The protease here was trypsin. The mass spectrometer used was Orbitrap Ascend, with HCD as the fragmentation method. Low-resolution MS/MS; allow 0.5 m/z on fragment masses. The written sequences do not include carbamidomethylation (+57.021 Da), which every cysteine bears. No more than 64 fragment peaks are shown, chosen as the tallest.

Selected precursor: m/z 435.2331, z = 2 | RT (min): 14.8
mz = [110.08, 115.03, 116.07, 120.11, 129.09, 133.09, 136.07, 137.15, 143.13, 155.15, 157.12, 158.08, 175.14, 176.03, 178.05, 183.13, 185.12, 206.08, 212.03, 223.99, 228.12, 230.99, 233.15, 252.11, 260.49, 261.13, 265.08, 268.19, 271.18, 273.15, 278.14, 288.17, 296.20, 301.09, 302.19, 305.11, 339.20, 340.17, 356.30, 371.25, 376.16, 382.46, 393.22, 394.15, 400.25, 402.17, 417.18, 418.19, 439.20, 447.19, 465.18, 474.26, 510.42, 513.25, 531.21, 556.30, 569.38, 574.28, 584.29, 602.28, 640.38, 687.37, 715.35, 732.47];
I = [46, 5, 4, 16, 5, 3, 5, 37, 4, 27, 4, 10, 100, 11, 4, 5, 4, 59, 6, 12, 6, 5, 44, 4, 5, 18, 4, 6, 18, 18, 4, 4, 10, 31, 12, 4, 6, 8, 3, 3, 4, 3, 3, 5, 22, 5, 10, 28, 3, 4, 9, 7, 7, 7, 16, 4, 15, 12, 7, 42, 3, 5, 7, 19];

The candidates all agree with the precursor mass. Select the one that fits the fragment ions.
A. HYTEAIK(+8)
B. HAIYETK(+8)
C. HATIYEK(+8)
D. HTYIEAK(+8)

A, HYTEAIK(+8).

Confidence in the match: 0.99
Peaks accounted for: 602.28 [b5]; 137.15 [y1-H2O]; 301.09 [b2]; 155.15 [y1]; 732.47 [y6]; 273.15 [a2]; 531.21 [b4]; 569.38 [y5]; 574.28 [a5]; 584.29 [b5-H2O]; 513.25 [b4-H2O]; 339.20 [y3]; 268.19 [y2]; 136.07 [immonium Y]; 687.37 [a6]; 402.17 [b3]